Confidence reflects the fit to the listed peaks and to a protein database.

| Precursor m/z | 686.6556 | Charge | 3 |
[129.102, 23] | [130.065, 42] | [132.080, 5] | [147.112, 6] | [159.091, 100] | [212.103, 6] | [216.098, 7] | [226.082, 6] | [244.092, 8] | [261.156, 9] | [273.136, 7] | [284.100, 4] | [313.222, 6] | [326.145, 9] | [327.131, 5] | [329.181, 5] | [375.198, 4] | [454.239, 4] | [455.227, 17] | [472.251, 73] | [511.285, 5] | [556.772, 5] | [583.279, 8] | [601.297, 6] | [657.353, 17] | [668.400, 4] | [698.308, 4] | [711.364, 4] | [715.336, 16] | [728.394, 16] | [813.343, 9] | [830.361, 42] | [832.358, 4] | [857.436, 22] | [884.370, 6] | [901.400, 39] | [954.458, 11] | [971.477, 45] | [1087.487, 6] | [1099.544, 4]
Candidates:
* KALTNEAENWADNEPNNK | confident
Formula: C86H132N26O33; Monoisotopic mass: 2056.9450 Da; Precursor error: -0.0 ppm; Bond coverage: 13 of 17; Protein match: P-selectin (SELP, P16109); Organism: Homo sapiens; Measured neutral mass: 2056.945 Da; Residues whose order the peaks leave open: K1-L3, T4-E6
Matched peaks: y(1)-18 at 129.102, y(1) at 147.112, imm(W) at 159.091, int. PN at 212.103, int. TN at 216.098, int. NE-18 at 226.082, int. NE at 244.092, y(2) at 261.156, b(3) at 313.222, int. PNN at 326.145, b(6)^2+ at 329.181, y(3) at 375.198, y(4)-18 at 454.239, y(4)-17 at 455.227, y(4) at 472.251, b(5)-17 at 511.285, y(5)-18 at 583.279, y(5) at 601.297, b(6) at 657.353, y(6)-17 at 698.308, b(7)-17 at 711.364, y(6) at 715.336, b(7) at 728.394, y(7)-17 at 813.343, y(7) at 830.361, b(8) at 857.436, y(8)-17 at 884.370, y(8) at 901.400, b(9)-17 at 954.458, b(9) at 971.477, y(9) at 1087.487

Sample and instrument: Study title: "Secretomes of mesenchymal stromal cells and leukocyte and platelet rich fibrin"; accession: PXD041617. Organism(s): Homo sapiens. Conditioned media (48 h supplement-free culture or L-PRF), 3 kDa ultrafiltration, BCA assay, 10 µg protein trypsin digested; 0.5 µg peptides on Ultimate 3000 nano-LC with Orbitrap Exploris 480, label-free quantitation. Sample conditions: material: L-PRF conditioned medium; extract: conditioned medium, 3 kDa ultrafiltration. The proteins underwent trypsin digestion. The fragmentation method was HCD.